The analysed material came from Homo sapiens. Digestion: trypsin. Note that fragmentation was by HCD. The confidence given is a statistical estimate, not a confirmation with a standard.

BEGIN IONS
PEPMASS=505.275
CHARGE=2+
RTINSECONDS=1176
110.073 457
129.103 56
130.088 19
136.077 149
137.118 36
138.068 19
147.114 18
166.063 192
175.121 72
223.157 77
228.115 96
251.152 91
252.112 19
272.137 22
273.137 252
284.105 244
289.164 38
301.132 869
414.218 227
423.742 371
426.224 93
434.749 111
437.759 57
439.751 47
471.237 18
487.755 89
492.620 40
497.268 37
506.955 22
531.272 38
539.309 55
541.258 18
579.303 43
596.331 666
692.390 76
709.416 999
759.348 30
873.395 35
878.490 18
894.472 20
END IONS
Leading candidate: YHLGLHNR (prob. 0.99)
Share of listed intensity explained: 79% | Protein match: Zinc finger transcription factor Trps1 (TRPS1, Q9UHF7) | Protein positions: 246-253 | Residues whose order the peaks leave open: none
Peak identities: 709.416 = y6, 301.132 = b2, 596.331 = y5, 110.073 = immonium H, 423.742 = y7(2+), 273.137 = a2, 414.218 = b3, 136.077 = immonium Y, 426.224 = y3, 251.152 = int HL, 223.157 = int HL-CO, 692.390 = y6-NH3, 175.121 = y1, 539.309 = y4, 579.303 = y5-NH3, 289.164 = y2, 272.137 = y2-NH3, 252.112 = int HN, 471.237 = b4